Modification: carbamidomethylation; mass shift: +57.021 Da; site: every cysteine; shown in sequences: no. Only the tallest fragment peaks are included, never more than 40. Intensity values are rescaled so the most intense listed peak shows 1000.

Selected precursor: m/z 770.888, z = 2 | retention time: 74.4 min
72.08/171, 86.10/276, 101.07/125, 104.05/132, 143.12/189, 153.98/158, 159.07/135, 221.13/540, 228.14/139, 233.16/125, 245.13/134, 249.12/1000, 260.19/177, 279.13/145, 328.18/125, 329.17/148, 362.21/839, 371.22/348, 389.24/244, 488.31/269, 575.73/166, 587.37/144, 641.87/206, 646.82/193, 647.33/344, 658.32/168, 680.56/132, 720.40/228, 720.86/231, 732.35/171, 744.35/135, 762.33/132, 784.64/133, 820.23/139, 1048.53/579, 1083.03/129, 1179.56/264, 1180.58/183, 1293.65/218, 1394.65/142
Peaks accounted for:
* 249.12 = b(2)
* 362.21 = b(3)
* 1048.53 = y(9)
* 221.13 = a(2)
* 371.22 = y(3)-H2O
* 86.10 = imm(L/I)
* 488.31 = y(4)
* 1179.56 = y(10)
* 389.24 = y(3)
* 646.82 = y(11)++
* 260.19 = y(2)
* 72.08 = imm(V)
* 587.37 = y(5)
* 1394.65 = b(12)
* 104.05 = imm(M)
Match: TFLMSDCVVVEIK
Estimated confidence: 99%
Alternative assignments: none close
Mods: only the fixed ones; Calculated mass: 1539.7677 Da; Explained intensity: 56%; Bond coverage: 8 of 12; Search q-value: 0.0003; Neutral mass: 1539.761 Da; Order not fixed by the main ion series: T1-F2, S5-V8

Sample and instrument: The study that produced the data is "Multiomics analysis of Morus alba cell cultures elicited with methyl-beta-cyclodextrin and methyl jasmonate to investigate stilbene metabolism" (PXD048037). Source organism: Morus alba. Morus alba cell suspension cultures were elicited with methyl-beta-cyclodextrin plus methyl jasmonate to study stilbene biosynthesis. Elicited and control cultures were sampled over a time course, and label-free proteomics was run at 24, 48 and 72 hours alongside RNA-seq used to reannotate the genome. Conditions of this sample: material: suspension culture cells; extract: total protein, phenol extraction, tryptic digest. The protein sample was treated with trypsin for digestion. How were the spectra acquired? On 6550 iFunnel Q-TOF LC/MS, using CID.